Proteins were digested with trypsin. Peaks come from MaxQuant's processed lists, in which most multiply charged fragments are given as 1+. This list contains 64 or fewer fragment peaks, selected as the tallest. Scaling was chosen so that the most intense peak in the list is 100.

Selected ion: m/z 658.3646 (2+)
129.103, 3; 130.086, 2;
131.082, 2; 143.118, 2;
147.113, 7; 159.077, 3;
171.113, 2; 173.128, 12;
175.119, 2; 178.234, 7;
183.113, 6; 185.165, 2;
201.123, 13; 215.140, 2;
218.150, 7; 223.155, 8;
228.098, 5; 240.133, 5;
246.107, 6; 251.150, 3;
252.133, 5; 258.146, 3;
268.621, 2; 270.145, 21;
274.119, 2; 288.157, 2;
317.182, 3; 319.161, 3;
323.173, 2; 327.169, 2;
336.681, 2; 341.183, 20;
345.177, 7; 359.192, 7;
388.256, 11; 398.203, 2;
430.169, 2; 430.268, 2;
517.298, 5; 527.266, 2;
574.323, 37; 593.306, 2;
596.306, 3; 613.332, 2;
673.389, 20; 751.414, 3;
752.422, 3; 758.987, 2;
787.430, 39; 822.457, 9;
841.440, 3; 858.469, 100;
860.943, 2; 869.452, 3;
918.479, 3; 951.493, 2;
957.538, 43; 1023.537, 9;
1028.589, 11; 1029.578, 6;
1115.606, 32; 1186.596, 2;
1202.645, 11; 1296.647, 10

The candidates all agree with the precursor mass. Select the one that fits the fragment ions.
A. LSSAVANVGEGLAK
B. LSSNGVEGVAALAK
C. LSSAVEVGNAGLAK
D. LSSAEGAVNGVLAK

The answer is A, LSSAVANVGEGLAK. Counting the matched b and y ions gives 15 for A, 7 for B, 11 for C and 9 for D.

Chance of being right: 99%
Peak annotations: 147.113: y1+ | 218.150: y2+ | 388.256: y4+ | 517.298: y5+ | 574.323: y6+ | 673.389: y7+ | 787.430: y8+ | 858.469: y9+ | 957.538: y10+ | 1028.589: y11+ | 1115.606: y12+ | 1202.645: y13+ | 201.123: b2+ | 288.157: b3+ | 359.192: b4+ | 129.103: y1-H2O+ | 130.086: y1-NH3+ | 841.440: y9-NH3+ | 593.306: y13-NH3++ | 183.113: b2-H2O+ | 270.145: b3-H2O+ | 341.183: b4-H2O+ | 173.128: a2+ | 131.082: SA-CO internal | 143.118: AV-CO internal | 159.077: SA internal | 171.113: AV internal | 228.098: SSA-H2O internal | 240.133: SAV-H2O internal | 246.107: SSA internal | 258.146: SAV internal | 345.177: SSAV internal